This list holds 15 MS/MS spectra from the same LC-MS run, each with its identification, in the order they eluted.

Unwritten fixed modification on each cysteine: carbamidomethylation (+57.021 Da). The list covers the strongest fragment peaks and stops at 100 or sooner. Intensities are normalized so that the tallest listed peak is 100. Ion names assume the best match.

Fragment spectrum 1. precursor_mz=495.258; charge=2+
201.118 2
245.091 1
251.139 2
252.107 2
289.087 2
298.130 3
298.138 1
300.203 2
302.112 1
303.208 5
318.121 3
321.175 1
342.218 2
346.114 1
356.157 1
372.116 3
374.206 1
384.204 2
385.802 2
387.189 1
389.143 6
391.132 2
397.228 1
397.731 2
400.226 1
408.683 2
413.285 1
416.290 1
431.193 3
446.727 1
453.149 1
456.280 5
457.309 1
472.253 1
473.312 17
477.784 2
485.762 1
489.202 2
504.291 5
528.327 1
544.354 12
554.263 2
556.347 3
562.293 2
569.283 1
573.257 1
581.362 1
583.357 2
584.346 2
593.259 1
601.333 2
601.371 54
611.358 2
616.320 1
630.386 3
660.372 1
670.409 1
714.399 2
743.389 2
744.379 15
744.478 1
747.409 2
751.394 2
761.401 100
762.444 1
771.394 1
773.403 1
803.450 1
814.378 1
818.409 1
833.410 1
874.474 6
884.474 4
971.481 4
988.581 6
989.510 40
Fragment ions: 761.401 -> y7 | 601.371 -> y6 | 989.510 -> parent | 473.312 -> y4 | 744.379 -> y7-NH3 | 544.354 -> y5 | 389.143 -> b3 | 874.474 -> y8 | 303.208 -> y2 | 456.280 -> y4-NH3 | 584.346 -> y6-NH3 | 201.118 -> a2 | 416.290 -> y3 | 346.114 -> int(CGAG)
Candidate sequences:
1. DLCGAGLKR (confidence 0.99)
Mods: only the fixed ones
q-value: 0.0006
Precursor neutral mass: 988.501 Da
Residues whose order the peaks leave open: K8-R9

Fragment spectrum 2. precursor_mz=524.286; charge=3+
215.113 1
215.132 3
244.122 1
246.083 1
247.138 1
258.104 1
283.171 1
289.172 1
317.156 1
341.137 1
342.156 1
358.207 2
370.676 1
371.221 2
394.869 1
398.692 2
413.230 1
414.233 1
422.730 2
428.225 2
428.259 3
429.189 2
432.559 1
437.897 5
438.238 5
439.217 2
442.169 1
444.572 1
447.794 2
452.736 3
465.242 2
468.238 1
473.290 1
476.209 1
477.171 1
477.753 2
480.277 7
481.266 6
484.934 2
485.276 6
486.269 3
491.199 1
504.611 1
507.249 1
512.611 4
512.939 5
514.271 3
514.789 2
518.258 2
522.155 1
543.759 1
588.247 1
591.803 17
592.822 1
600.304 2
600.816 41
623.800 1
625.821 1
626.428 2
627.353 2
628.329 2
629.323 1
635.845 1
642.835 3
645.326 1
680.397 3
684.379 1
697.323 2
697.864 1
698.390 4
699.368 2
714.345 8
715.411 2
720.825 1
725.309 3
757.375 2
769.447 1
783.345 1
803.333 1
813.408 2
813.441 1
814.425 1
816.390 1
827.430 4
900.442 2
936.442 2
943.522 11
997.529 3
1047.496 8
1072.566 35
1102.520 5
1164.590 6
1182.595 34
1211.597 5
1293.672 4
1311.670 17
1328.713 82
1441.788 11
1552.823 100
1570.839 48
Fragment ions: 1328.713 -> y11 | 1570.839 -> parent | 600.816 -> y10^2+ | 1072.566 -> y9 | 1182.595 -> y10-H2O | 591.803 -> y10-H2O^2+ | 1311.670 -> y11-NH3 | 943.522 -> y8 | 1441.788 -> y12 | 481.266 -> b4-H2O | 698.390 -> y6-NH3 | 827.430 -> y7-NH3 | 514.271 -> y4-NH3 | 371.221 -> b3 | 627.353 -> y5-NH3 | 358.207 -> y6^2+ | 422.730 -> y7^2+ | 628.329 -> b5 | 715.411 -> y6
Candidate sequences:
1. EIKQEVEALRAER (confidence 0.99)
Mods: none
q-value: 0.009
Precursor neutral mass: 1569.836 Da
Residues whose order the peaks leave open: A8-R13

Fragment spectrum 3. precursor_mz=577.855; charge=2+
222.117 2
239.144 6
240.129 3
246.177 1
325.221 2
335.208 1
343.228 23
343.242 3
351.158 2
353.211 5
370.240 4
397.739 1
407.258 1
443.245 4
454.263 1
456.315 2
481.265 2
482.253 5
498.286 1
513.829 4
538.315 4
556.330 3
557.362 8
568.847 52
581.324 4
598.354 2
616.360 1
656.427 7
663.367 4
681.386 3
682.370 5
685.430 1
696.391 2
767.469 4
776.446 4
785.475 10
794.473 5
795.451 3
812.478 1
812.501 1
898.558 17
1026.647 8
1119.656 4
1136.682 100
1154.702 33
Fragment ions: 568.847 -> parent-H2O^2+ | 1154.702 -> parent | 343.228 -> y3 | 898.558 -> y8 | 785.475 -> y7 | 557.362 -> y5 | 1026.647 -> y9 | 656.427 -> y6 | 239.144 -> b2-H2O | 682.370 -> b6-NH3 | 794.473 -> b7-H2O | 353.211 -> b3-NH3 | 482.253 -> b4-NH3 | 581.324 -> b5-NH3 | 370.240 -> b3 | 767.469 -> y7-H2O | 513.829 -> y9^2+ | 443.245 -> int(IEVT) | 795.451 -> b7-NH3 | 240.129 -> b2-NH3 | 681.386 -> b6-H2O | 456.315 -> y4 | 325.221 -> y3-H2O | 598.354 -> b5 | 481.265 -> b4-H2O | 397.739 -> b7-H2O^2+ | 812.478 -> b7 | 246.177 -> y2
Candidate sequences:
1. QKIEVTIPVK (confidence 0.99)
Mods: none
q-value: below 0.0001
Precursor neutral mass: 1153.695 Da
Residues whose order the peaks leave open: V9-K10

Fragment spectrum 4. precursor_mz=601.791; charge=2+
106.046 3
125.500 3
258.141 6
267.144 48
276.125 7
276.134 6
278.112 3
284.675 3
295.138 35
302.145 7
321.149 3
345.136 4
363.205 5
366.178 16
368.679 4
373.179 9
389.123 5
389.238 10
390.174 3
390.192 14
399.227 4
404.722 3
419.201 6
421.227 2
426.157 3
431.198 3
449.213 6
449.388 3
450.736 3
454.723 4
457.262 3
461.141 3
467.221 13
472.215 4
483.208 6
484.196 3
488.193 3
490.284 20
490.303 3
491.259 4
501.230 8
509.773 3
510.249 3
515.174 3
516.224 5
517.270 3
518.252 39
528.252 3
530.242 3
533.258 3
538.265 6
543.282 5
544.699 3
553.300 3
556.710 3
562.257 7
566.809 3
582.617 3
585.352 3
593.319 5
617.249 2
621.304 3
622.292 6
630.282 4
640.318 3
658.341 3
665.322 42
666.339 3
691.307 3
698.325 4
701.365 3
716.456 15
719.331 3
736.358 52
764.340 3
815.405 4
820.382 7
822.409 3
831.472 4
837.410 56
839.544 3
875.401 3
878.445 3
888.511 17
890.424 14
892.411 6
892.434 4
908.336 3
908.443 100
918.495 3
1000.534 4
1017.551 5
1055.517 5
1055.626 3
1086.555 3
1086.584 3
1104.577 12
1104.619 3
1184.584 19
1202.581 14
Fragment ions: 908.443 -> y8 | 837.410 -> y7 | 736.358 -> y6 | 267.144 -> a2 | 665.322 -> y5 | 518.252 -> y4 | 295.138 -> b2 | 366.178 -> b3 | 390.192 -> y3 | 1202.581 -> parent | 890.424 -> y8-H2O | 467.221 -> b4 | 373.179 -> y3-NH3 | 501.230 -> y4-NH3 | 820.382 -> y7-NH3 | 419.201 -> y7^2+ | 449.213 -> b4-H2O | 276.134 -> int(FQ) | 258.141 -> y2-H2O | 538.265 -> b5 | 1055.517 -> y9 | 454.723 -> y8^2+ | 368.679 -> y6^2+ | 528.252 -> y9^2+ | 719.331 -> y6-NH3 | 390.174 -> int(FQN)
Candidate sequences:
1. FFATAFQNEK (confidence 0.99)
Mods: none
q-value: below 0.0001
Precursor neutral mass: 1201.567 Da
Residues whose order the peaks leave open: N8-K10
Probably mixed in: VSEGDIITIEK/2 at m/z 602.32, with 389.238 -> y3 | 488.193 -> b5 | 490.284 -> y4 | 815.405 -> b8 | 831.472 -> y7

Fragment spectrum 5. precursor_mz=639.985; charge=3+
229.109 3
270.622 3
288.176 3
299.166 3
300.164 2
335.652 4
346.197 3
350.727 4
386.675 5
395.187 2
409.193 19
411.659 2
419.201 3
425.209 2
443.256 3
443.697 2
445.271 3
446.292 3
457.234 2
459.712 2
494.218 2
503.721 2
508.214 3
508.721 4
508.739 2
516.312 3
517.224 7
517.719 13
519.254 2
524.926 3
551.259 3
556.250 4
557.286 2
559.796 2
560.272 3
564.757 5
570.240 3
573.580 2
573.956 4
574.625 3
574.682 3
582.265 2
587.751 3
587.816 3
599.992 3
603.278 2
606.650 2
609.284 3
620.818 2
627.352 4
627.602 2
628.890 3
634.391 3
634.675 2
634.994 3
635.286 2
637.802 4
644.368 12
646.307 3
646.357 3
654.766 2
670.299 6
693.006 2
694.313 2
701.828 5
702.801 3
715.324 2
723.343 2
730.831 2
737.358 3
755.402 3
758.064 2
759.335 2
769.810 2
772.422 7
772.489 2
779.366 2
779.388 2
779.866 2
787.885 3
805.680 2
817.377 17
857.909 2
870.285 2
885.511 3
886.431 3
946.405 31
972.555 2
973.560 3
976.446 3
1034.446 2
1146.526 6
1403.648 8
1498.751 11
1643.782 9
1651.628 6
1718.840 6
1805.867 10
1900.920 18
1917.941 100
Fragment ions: 1917.941 -> parent | 946.405 -> b7 | 409.193 -> b6^2+ | 817.377 -> b6 | 644.368 -> y7 | 1643.782 -> b14 | 772.422 -> y8 | 517.224 -> b8^2+ | 1146.526 -> b9 | 670.299 -> b5 | 701.828 -> b11^2+ | 564.757 -> b9-H2O^2+ | 335.652 -> b5^2+ | 637.802 -> b10^2+ | 627.352 -> y7-NH3 | 556.250 -> b4 | 508.721 -> b8-NH3^2+ | 516.312 -> y6 | 443.256 -> y9^2+ | 419.201 -> b3 | 445.271 -> y5 | 508.214 -> b8-H2O^2+ | 886.431 -> b16^2+ | 755.402 -> y8-NH3 | 737.358 -> b12^2+ | 885.511 -> y9 | 857.909 -> b15^2+ | 457.234 -> int(SLQQ) | 972.555 -> y10
Candidate sequences:
1. RFDHNFESLQQAVAAGK (confidence 0.99)
Mods: none
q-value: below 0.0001
Precursor neutral mass: 1916.933 Da
Residues whose order the peaks leave open: R1-D3, V13-A14

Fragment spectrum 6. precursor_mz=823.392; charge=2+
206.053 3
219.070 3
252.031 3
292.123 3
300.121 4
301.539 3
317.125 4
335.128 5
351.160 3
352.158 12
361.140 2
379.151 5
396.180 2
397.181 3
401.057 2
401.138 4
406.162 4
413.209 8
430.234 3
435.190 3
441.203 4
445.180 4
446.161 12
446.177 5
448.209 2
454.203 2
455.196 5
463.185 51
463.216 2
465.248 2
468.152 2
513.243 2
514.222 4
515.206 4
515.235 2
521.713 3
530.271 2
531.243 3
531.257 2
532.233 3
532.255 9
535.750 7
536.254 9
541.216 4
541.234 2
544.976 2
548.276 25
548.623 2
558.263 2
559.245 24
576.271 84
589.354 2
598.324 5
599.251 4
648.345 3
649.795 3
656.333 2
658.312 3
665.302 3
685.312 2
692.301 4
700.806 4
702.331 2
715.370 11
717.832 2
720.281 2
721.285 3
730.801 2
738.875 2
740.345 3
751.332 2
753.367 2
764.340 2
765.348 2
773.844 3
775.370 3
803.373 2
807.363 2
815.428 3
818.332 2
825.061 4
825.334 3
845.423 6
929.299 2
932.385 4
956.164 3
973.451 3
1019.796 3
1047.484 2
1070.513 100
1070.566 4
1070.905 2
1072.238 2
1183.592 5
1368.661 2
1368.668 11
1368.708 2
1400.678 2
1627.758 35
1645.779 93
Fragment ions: 1070.513 -> y9 | 1645.779 -> parent | 576.271 -> b5 | 463.185 -> b4 | 548.276 -> a5 | 559.245 -> b5-NH3 | 446.161 -> b4-NH3 | 715.370 -> y6 | 1368.668 -> y12 | 413.209 -> y3-NH3 | 535.750 -> y9^2+ | 335.128 -> b3 | 1183.592 -> y10 | 445.180 -> b4-H2O | 317.125 -> b3-H2O | 430.234 -> y3 | 973.451 -> y8 | 656.333 -> y11^2+ | 558.263 -> b5-H2O
Candidate sequences:
1. YNGQIPEEPTSWPK (confidence 0.90)
Mods: none
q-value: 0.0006
Precursor neutral mass: 1644.769 Da
Residues whose order the peaks leave open: Y1-N2, P9-S11, W12-K14

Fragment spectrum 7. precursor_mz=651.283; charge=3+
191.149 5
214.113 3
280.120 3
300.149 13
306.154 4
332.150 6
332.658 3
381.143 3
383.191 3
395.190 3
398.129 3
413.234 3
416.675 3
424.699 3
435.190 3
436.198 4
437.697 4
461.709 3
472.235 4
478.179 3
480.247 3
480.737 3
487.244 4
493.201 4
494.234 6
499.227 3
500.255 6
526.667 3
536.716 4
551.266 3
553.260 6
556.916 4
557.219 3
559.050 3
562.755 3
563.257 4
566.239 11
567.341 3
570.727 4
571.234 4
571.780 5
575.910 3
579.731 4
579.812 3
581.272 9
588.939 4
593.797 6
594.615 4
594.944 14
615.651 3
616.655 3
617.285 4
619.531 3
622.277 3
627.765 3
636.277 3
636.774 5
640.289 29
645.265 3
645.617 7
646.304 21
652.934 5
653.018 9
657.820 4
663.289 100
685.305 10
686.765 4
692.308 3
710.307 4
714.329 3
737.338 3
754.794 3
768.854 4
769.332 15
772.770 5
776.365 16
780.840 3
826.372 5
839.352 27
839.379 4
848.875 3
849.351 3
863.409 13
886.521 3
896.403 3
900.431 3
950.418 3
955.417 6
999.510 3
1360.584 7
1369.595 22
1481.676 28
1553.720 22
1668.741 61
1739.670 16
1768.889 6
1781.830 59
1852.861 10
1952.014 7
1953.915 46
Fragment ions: 663.289 -> y5 | 1668.741 -> y14-H2O | 839.352 -> b8 | 1553.720 -> y13-H2O | 776.365 -> y6 | 863.409 -> y7 | 566.239 -> y4 | 581.272 -> b6 | 645.617 -> parent-NH3^3+ | 494.234 -> b5 | 332.150 -> y5^2+ | 710.307 -> b7 | 306.154 -> y2 | 579.731 -> b11-H2O^2+ | 563.257 -> b6-H2O | 692.308 -> b7-H2O | 636.277 -> b12-H2O^2+
Candidate sequences:
1. GHADLSEEYSSIPMEMR (confidence 0.99)
Mods: none
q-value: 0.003
Precursor neutral mass: 1950.827 Da
Residues whose order the peaks leave open: G1-L5, Y9-S10, M14-E15, M16-R17

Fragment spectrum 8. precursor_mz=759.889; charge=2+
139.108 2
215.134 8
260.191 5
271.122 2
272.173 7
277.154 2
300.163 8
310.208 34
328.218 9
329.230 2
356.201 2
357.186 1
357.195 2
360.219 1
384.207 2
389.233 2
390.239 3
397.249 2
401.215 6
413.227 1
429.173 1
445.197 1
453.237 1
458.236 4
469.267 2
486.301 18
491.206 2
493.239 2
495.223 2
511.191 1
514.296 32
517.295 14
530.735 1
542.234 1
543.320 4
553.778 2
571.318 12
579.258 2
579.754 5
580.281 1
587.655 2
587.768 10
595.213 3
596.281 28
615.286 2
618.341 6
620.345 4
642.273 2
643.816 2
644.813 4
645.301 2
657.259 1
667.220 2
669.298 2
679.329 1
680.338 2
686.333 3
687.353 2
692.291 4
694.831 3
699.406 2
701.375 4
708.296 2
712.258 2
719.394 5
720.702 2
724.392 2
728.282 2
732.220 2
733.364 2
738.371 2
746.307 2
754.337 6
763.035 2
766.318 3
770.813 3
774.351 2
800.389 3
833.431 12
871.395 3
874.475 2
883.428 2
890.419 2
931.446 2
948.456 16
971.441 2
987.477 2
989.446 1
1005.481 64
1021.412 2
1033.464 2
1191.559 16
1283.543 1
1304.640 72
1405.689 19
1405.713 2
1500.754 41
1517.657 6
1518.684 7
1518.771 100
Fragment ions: 1518.771 -> parent | 1304.640 -> y11 | 1005.481 -> y9 | 310.208 -> b3-H2O | 514.296 -> b4 | 596.281 -> y10^2+ | 1405.689 -> y12 | 486.301 -> a4 | 1191.559 -> y10 | 948.456 -> y8 | 517.295 -> y4 | 833.431 -> y7 | 571.318 -> b5 | 587.768 -> y10-NH3^2+ | 328.218 -> b3 | 215.134 -> b2 | 618.341 -> y5 | 401.215 -> int(TLW) | 719.394 -> y6 | 701.375 -> y6-H2O | 458.236 -> int(TLWG) | 800.389 -> b7 | 694.831 -> y12-NH3^2+ | 643.816 -> y11-H2O^2+ | 389.233 -> y3 | 987.477 -> y9-H2O | 883.428 -> b8-H2O
Candidate sequences:
1. LTLWGDNTTQEIK (confidence 0.99)
Mods: none
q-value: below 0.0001
Precursor neutral mass: 1517.763 Da
Residues whose order the peaks leave open: E11-K13

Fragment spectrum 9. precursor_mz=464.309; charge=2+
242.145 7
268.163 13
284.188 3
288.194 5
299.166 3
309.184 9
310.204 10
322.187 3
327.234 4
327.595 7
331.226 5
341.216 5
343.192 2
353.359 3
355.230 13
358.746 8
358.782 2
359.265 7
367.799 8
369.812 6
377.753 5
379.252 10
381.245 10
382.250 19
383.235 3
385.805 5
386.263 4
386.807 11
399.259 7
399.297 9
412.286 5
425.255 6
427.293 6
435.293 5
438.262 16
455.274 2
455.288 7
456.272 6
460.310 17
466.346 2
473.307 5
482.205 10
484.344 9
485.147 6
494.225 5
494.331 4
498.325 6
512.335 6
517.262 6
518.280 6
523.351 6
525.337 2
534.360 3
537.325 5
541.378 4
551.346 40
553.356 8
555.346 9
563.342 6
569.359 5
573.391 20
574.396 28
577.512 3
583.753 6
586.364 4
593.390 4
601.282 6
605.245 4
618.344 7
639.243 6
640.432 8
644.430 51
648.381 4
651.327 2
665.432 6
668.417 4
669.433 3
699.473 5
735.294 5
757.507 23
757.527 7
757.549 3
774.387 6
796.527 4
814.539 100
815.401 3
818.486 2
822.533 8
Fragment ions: 814.539 -> y8 | 644.430 -> y6 | 551.346 -> b6-H2O | 573.391 -> y5 | 460.310 -> y4 | 355.230 -> b4 | 359.265 -> y3 | 399.259 -> y8-NH3^2+ | 757.527 -> y7 | 569.359 -> b6 | 796.527 -> y8-H2O | 327.234 -> a4
Candidate sequences:
1. LGLALTLVK (confidence 0.99)
Mods: none
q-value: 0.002
Precursor neutral mass: 926.603 Da
Residues whose order the peaks leave open: L7-K9

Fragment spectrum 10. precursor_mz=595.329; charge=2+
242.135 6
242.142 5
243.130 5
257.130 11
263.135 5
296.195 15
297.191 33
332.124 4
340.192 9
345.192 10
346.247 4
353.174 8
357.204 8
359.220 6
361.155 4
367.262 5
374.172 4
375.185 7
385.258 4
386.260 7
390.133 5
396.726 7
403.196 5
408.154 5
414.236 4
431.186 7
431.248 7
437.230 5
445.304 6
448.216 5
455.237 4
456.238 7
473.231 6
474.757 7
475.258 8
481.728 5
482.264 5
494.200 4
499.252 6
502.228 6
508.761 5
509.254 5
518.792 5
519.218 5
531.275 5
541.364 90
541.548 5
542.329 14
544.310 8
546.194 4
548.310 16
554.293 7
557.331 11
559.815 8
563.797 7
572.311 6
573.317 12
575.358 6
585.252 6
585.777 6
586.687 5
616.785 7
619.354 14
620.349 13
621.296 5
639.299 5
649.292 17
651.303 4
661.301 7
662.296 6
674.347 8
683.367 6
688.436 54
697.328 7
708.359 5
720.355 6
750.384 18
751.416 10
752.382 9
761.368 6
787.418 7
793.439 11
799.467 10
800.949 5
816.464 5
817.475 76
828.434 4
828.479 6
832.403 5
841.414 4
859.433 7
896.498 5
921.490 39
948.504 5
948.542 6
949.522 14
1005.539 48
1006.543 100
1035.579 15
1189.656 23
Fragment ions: 541.364 -> y5 | 817.475 -> y7 | 688.436 -> y6 | 1005.539 -> y9 | 1189.656 -> parent | 649.292 -> b6 | 296.195 -> int(PVV) | 799.467 -> y7-H2O | 475.258 -> y8^2+ isotope | 559.815 -> y10^2+ | 474.757 -> y8^2+ | 502.228 -> b5 | 473.231 -> int(EFPV) | 948.504 -> y8 | 408.154 -> int(MEF) | 621.296 -> a6
Candidate sequences:
1. ALGMEFPVVVK (confidence 0.99)
Mods: none
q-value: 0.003
Precursor neutral mass: 1188.643 Da
Residues whose order the peaks leave open: P7-K11
Probably mixed in: ITGHTELIGLMAYPIR/3 at m/z 595.66, with 548.310 -> y4 | 619.354 -> y5 | 639.299 -> b6 | 752.382 -> b7 | 1035.579 -> b10

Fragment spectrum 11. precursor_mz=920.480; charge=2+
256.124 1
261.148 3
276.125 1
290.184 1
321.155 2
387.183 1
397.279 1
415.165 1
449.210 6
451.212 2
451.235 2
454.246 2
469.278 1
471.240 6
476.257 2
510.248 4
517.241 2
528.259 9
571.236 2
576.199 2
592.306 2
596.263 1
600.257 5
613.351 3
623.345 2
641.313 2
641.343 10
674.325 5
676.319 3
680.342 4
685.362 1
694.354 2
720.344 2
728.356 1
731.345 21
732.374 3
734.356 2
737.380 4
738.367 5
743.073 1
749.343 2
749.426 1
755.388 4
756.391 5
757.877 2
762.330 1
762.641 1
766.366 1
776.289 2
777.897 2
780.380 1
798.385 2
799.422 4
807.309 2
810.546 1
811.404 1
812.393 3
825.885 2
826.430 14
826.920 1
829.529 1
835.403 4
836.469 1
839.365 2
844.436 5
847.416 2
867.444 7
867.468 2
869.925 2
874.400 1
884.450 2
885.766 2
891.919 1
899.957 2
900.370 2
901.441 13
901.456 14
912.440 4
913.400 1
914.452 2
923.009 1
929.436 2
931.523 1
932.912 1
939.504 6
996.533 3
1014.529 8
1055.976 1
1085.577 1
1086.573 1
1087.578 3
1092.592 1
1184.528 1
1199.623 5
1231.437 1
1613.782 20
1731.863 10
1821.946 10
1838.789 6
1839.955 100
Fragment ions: 1839.955 -> parent | 731.345 -> y8 | 1613.782 -> y17 | 826.430 -> b8 | 901.456 -> y10 | 641.343 -> b6 | 528.259 -> b5 | 1014.529 -> y11 | 471.240 -> b4 | 939.504 -> b9 | 449.210 -> y5 | 844.436 -> y9 | 674.325 -> y7 | 738.367 -> b7-NH3 | 1199.623 -> y13 | 737.380 -> b7-H2O | 755.388 -> b7 | 510.248 -> b5-H2O | 613.351 -> a6 | 996.533 -> b10 | 734.356 -> y16-NH3^2+ | 623.345 -> b6-H2O | 798.385 -> y17-H2O^2+ | 451.235 -> y10^2+ | 1092.592 -> b11-NH3 | 1086.573 -> y12 isotope | 685.362 -> y15^2+ | 1085.577 -> y12
Candidate sequences:
1. LLEDGINAIGLGPQGMGGK (confidence 0.99)
Mods: none
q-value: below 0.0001
Precursor neutral mass: 1838.945 Da
Residues whose order the peaks leave open: E3-D4, P13-Q14, G15-K19

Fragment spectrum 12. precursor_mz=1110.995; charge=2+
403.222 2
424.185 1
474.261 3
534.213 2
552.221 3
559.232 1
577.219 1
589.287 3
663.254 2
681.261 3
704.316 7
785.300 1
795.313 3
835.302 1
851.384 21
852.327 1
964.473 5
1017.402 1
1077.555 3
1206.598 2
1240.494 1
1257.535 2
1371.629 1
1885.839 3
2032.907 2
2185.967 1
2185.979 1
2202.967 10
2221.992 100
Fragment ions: 851.384 -> y7 | 704.316 -> y6 | 964.473 -> y8 | 552.221 -> b5 | 681.261 -> b6 | 589.287 -> y5 | 1885.839 -> y16 | 795.313 -> b7 | 1077.555 -> y9 | 474.261 -> y4 | 2032.907 -> y17 | 1257.535 -> b11 | 663.254 -> b6-H2O | 1206.598 -> y10 | 403.222 -> y3 | 534.213 -> b5-H2O | 852.327 -> b8 | 1240.494 -> b11-NH3 | 835.302 -> b8-NH3
Candidate sequences:
1. STFSEENGYELIFDDAQQK (confidence 0.99)
Mods: none
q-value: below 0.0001
Precursor neutral mass: 2219.975 Da
Residues whose order the peaks leave open: S1-T2, S4-E5, Q17-K19

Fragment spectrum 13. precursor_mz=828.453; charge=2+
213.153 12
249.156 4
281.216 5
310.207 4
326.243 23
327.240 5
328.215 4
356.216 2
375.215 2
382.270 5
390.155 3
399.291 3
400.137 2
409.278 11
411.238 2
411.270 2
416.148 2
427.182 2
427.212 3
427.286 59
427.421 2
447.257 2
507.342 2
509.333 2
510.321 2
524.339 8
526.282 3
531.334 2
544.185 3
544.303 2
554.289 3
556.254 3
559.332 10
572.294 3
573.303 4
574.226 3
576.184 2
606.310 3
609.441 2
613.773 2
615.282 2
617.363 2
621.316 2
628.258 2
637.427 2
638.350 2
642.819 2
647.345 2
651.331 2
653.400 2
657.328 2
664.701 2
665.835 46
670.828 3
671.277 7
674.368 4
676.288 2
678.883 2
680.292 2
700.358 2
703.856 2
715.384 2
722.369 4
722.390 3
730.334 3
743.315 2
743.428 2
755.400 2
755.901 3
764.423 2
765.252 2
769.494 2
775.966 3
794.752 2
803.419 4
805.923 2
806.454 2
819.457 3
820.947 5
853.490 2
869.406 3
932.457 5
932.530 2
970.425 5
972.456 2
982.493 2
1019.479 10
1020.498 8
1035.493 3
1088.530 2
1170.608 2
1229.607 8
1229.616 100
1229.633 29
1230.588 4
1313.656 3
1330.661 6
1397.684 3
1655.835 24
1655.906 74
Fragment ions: 1655.906 -> parent | 427.286 -> b4 | 665.835 -> y12^2+ | 1229.633 -> y11 | 326.243 -> b3 | 409.278 -> b4-H2O | 1019.479 -> y9 | 559.332 -> y5 | 524.339 -> b5 | 1330.661 -> y12 | 932.457 -> y8 | 674.368 -> y6 | 803.419 -> y7 | 722.390 -> y13^2+ | 1313.656 -> y12-NH3 | 399.291 -> a4 | 556.254 -> int(PISEE) | 606.310 -> y11-H2O^2+ | 819.457 -> parent-H2O^2+ | 375.215 -> y3 | 853.490 -> b8 | 657.328 -> y12-NH3^2+ | 637.427 -> b6
Candidate sequences:
1. VLITPISEEDLADIK (confidence 0.99)
Mods: none
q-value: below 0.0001
Precursor neutral mass: 1654.891 Da
Residues whose order the peaks leave open: V1-L2, L11-A12, D13-K15

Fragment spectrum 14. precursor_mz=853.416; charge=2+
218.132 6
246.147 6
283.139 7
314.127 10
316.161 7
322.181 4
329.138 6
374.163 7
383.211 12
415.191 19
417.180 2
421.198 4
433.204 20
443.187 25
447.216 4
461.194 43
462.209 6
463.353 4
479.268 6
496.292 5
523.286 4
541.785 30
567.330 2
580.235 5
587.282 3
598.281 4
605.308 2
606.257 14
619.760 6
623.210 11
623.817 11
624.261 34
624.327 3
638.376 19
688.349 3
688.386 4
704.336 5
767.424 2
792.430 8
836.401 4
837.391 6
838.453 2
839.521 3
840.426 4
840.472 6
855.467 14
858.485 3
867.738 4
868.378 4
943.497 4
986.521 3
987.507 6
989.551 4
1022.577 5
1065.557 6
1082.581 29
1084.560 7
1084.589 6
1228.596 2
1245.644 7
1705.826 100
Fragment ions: 1705.826 -> parent | 461.194 -> b4 | 624.261 -> b5 | 541.785 -> y10^2+ | 1082.581 -> y10 | 443.187 -> b4-H2O | 433.204 -> a4 | 638.376 -> y6 | 606.257 -> b5-H2O | 383.211 -> y3 | 314.127 -> b3 | 316.161 -> int(PFA) | 1245.644 -> y11 | 479.268 -> y4-NH3 | 1065.557 -> y10-NH3 | 496.292 -> y4 | 868.378 -> b7 | 688.349 -> y12-NH3^2+ | 567.330 -> y5 | 767.424 -> y7 | 838.453 -> y8 | 1228.596 -> y11-NH3
Candidate sequences:
1. (-17.03)-QTTFYPFAEAALHAR (confidence 0.99)
Mods: cyclisation to pyroglutamate on the N-terminus
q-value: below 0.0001
Precursor neutral mass: 1704.817 Da
Residues whose order the peaks leave open: Q1-T3, P6-F7, H13-R15

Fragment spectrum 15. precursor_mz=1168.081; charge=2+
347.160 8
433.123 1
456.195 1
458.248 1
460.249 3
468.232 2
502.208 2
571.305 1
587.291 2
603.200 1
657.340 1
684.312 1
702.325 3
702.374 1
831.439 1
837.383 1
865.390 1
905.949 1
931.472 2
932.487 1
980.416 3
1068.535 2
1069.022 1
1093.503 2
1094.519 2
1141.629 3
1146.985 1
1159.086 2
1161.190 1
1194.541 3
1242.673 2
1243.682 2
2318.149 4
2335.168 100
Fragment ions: 2335.168 -> parent | 1141.629 -> y10 | 702.325 -> b7 | 980.416 -> b9 | 1194.541 -> b11 | 460.249 -> y4 | 1093.503 -> b10 | 1159.086 -> parent-H2O^2+ | 931.472 -> y8 | 1243.682 -> y11 isotope | 1242.673 -> y11 | 702.374 -> y6 | 684.312 -> b7-H2O | 571.305 -> y10^2+ | 865.390 -> b8
Candidate sequences:
1. VTIDGTDYDITPITQEIIDGR (confidence 0.90)
Mods: none
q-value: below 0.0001
Precursor neutral mass: 2334.147 Da
Residues whose order the peaks leave open: V1-D7, P12-I13, T14-Q15, E16-I17, I18-R21

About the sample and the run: The enzyme used for digestion was trypsin.